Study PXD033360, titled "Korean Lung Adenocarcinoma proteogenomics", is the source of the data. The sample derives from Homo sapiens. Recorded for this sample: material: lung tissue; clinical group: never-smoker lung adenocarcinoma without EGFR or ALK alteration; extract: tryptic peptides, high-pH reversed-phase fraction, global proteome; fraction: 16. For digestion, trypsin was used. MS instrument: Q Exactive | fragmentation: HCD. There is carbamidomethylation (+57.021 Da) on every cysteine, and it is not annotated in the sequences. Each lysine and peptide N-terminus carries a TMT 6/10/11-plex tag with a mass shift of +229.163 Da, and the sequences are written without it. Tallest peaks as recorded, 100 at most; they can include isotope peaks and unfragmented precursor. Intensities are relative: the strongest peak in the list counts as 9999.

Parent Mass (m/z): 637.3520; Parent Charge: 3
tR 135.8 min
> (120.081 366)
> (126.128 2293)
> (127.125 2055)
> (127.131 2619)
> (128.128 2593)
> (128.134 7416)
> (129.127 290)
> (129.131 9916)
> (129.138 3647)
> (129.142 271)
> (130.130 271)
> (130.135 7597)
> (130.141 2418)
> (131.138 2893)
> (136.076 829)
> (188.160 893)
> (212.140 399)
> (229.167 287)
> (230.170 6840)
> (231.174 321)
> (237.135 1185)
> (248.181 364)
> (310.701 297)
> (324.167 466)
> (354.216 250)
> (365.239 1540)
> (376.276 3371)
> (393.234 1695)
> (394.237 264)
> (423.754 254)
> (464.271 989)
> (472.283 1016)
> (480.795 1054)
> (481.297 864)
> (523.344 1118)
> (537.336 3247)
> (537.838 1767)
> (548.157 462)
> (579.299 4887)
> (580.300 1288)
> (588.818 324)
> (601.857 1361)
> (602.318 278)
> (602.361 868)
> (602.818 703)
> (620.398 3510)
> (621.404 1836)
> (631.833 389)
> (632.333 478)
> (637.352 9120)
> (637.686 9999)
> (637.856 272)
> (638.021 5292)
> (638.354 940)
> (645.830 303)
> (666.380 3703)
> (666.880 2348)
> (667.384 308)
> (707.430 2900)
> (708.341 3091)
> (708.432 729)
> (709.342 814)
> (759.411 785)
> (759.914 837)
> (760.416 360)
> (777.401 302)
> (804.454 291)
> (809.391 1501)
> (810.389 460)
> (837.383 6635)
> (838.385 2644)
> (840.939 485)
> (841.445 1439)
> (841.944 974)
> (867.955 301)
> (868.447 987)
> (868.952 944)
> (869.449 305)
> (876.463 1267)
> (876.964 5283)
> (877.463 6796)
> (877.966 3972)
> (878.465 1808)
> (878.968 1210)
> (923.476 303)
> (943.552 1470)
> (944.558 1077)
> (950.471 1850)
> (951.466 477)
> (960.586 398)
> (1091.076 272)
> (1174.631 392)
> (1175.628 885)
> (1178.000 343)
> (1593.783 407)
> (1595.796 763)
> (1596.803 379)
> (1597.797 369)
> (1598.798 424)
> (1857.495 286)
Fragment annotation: y1 (376.28), y2 (523.34), y3 (620.40), y3^2 (310.70), y4 (707.43), y4^2 (354.22), y6 (960.59), y6^2 (480.80), y7^2 (537.34), y8^2 (601.86), y9^2 (666.38), y11^2 (759.41), b1 (393.23), b2 (464.27), b3 (579.30), b4 (708.34), b5 (837.38), b6 (950.47), b8^2 (602.32), b9^2 (645.83), y5-NH3^2 (423.75), y6-NH3 (943.55), y6-NH3^2 (472.28), a1 (365.24), a5 (809.39), p^3 (637.35), imm F (120.08), imm Y (136.08), tag ion (230.17), reporter ion (126.13), reporter ion (127.13), reporter ion (127.13), reporter ion (128.13), reporter ion (128.13), reporter ion (129.13), reporter ion (129.13), reporter ion (129.14), reporter ion (129.14), reporter ion (130.13), reporter ion (130.14), reporter ion (130.14), reporter ion (131.14), tag ion isotope (231.17), b1 isotope (394.24), y6^2 isotope (481.30), y7^2 isotope (537.84), b3 isotope (580.30), y8^2 isotope (602.36), y3 isotope (621.40), p^3 isotope (637.69), p^3 2nd isotope (638.02), p^3 3rd isotope (638.35), y9^2 isotope (666.88), y9^2 2nd isotope (667.38), y4 isotope (708.43), b4 isotope (709.34), y11^2 isotope (759.91), y11^2 2nd isotope (760.42), a5 isotope (810.39), b5 isotope (838.39), y6-NH3 isotope (944.56), b6 isotope (951.47)
Candidate: YADEEIPRSPFK (99%)
Modifications: only the fixed ones; Theoretical neutral mass: 1909.0351 Da; Mass error: -0.5 ppm; Matched intensity: 79%; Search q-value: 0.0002; Source protein: Filamin-B (FLNB, O75369); Protein positions: 1497-1508; Species: Homo sapiens; Observed mass: 1909.034 Da; Order not shown by the fragments: P7-R8